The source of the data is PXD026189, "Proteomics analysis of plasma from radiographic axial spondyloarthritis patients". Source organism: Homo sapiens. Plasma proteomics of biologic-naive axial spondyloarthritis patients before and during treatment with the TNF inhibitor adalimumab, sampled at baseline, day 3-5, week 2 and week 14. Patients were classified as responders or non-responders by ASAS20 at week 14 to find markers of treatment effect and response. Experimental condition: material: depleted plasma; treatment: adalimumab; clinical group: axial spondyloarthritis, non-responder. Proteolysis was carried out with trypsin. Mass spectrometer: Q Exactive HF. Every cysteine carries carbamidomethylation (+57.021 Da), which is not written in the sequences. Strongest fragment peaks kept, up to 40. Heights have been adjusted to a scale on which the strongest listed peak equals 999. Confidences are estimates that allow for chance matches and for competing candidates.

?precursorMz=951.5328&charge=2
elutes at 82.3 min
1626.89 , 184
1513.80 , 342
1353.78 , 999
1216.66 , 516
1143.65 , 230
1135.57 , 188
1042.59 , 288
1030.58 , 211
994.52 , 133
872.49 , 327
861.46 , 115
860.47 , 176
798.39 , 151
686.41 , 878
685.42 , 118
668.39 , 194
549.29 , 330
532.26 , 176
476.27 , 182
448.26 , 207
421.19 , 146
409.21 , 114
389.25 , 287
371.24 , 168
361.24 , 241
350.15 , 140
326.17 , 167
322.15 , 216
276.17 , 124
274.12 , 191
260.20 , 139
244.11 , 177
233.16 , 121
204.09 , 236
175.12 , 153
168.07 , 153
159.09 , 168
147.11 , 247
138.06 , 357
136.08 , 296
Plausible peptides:
1. KFICPLTGLWPIN[Deamidated]TLK - 99%
Modifications: deamidation on N13; Formula: C91H144N20O22S; Share of listed intensity explained: 71%; Backbone bonds with an ion: 11 of 15; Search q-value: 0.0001; Source protein: Beta-2-glycoprotein 1 (APOH, P02749); Position in protein: 63-78; Neutral mass: 1901.051 Da; Stretches of unproven order: K1-F2, P5-L6, G8-L9, P11-I12
Peak identities: y1 = 147.11; y2 = 260.20; y3 = 361.24; y4 = 476.27; y6 = 686.41; y7 = 872.49; y9 = 1042.59; y10 = 1143.65; y12 = 1353.78; y13 = 1513.80; y14 = 1626.89; b2 = 276.17; b3 = 389.25; b4 = 549.29; b7 = 860.47; b9 = 1030.58; b10 = 1216.66; y6-H2O = 668.39; b3-H2O = 371.24; b4-NH3 = 532.26; IC internal = 274.12; PIN[Deamidated] internal = 326.17; FIC internal = 421.19; imm W = 159.09